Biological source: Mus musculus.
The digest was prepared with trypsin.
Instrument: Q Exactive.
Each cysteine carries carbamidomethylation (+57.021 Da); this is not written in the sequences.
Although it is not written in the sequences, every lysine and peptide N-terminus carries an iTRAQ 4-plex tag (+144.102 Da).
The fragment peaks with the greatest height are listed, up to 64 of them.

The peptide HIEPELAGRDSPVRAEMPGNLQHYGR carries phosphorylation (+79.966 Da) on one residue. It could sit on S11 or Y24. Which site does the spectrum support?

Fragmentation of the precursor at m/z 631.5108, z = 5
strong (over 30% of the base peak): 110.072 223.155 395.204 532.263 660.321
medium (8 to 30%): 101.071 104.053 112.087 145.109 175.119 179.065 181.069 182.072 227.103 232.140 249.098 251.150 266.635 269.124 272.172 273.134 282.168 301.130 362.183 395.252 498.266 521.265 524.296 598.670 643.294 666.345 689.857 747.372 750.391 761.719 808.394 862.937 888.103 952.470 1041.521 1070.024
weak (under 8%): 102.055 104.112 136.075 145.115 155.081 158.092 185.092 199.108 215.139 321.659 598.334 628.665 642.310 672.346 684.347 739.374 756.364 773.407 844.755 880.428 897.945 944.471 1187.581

The evidence from y3 at 395.204, y4 at 532.263 and y5 at 660.321 fits S11 and not Y24. S11 carries the modification: HIEPELAGRDS[Phospho]PVRAEMPGNLQHYGR.

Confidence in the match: 99%
Identified fragments: 110.072 [imm. H] | 532.263 [y4] | 395.204 [y3] | 660.321 [y5] | 266.635 [y4(2+)] | 175.119 [y1] | 524.296 [b3] | 232.140 [y2] | 643.294 [y5-17] | 666.345 [b11-98(2+)] | 101.071 [imm. Q] | 269.124 [internal-PGN] | 282.168 [b1] | 301.130 [internal-HY] | 227.103 [internal-EP] | 395.252 [b2] | 145.109 [tag ion] | 1041.521 [y9] | 521.265 [y9(2+)] | 862.937 [y15(2+)] | 112.087 [imm. R-17] | 104.053 [imm. M] | 273.134 [internal-HY-28] | 750.391 [b5] | 102.055 [imm. E] | 155.081 [internal-PG] | 199.108 [internal-EP-28] | 158.092 [y1-17] | 136.075 [imm. Y] | 773.407 [y6] | 684.347 [internal-PVRAEM] | 944.471 [y8] | 756.364 [b19(3+)]